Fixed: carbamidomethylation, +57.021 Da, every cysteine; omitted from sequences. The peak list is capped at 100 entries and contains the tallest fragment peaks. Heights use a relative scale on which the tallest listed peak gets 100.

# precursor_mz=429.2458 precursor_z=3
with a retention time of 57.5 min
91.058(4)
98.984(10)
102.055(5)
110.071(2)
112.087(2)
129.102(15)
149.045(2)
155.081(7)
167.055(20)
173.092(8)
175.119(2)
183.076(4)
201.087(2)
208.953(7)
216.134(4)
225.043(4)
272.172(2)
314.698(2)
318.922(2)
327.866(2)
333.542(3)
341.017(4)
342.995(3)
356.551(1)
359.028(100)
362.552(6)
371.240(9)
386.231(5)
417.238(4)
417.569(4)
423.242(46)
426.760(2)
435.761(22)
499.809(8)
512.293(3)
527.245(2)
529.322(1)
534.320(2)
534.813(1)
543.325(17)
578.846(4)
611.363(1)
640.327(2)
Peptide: EASKEIVTRPR
Confidence in the match: 0.99
Modifications: none
Elemental formula: C54H96N18O18
Calculated monoisotopic mass: 1284.7150 Da
Intensity explained: 47%
Species: Caenorhabditis elegans
Neutral mass: 1284.716 Da
Order taken from the database: T8-R9
Fragment assignments: {"a1": 102.055, "imm R-NH3": 112.087, "a2": 173.092, "y1": 175.119, "b2-H2O": 183.076, "b2": 201.087, "internal SK": 216.134, "y2": 272.172, "y5++": 314.698, "y8+++": 333.542, "y9+++": 362.552, "y6++": 371.240, "y10+++": 386.231, "precursor-H2O+++": 423.242, "y7-H2O++": 426.760, "y7++": 435.761, "y8++": 499.809, "y4-NH3": 512.293, "b5-H2O": 527.245, "y4": 529.322, "y9-H2O++": 534.320, "y9-NH3++": 534.813, "y9++": 543.325, "y10++": 578.846, "y5-NH3": 611.363, "b6-H2O": 640.327}

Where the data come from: The biological source of the sample is Caenorhabditis elegans. Young adult worms sonicated in PTS buffer; biotinylated proteins enriched on streptavidin agarose; reduced, alkylated, trypsin digested, detergent removed, C18 desalted. Recorded for this sample: material: whole animals, neuronal proteins labelled by TurboID; genotype: pkc-1(nj3) loss of function; pan-neuronal TurboID; time: young adult; extract: streptavidin-enriched proteins, total peptides. Protease for the digest: trypsin. Note that the data were acquired on Q Exactive HF with HCD fragmentation.